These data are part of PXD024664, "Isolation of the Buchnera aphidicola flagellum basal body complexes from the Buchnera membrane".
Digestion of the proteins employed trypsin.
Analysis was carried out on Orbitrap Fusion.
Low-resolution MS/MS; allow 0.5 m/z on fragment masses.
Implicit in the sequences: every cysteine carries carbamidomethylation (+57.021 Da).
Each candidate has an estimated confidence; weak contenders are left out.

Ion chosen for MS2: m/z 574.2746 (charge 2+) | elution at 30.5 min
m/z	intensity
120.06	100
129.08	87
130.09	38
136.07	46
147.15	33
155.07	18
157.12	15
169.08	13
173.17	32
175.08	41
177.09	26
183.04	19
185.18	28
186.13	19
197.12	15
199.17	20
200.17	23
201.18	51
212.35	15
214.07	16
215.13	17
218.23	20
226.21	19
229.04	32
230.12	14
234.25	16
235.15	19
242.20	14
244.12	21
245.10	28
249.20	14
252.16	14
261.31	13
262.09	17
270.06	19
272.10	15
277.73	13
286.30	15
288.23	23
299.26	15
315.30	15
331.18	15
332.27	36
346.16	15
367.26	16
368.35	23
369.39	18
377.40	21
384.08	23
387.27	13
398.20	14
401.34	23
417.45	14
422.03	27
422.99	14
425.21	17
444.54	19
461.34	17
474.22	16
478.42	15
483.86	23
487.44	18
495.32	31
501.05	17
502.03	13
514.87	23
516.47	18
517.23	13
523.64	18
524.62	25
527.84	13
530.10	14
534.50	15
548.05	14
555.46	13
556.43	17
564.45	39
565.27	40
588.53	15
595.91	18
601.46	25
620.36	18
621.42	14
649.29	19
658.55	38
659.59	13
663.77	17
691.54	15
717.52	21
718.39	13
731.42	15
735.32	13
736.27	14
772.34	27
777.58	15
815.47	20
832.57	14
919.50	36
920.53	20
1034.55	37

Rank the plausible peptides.
LDFNYYNAK (prob. 0.99)

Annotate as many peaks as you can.
147.15 → y1
218.23 → y2
332.27 → y3
495.32 → y4
658.55 → y5
772.34 → y6
919.50 → y7
1034.55 → y8
229.04 → b2
129.08 → y1-H2O
200.17 → y2-H2O
201.18 → a2
565.27 → precursor-H2O++
120.06 → imm F
136.07 → imm Y
659.59 → y5 13C
920.53 → y7 13C

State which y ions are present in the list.
y1, y2, y3, y4, y5, y6, y7 and y8.

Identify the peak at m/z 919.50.
m/z 919.50 is identified as y7, representing the last 7 residues (FNYYNAK), charge 1+.

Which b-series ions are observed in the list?
b2.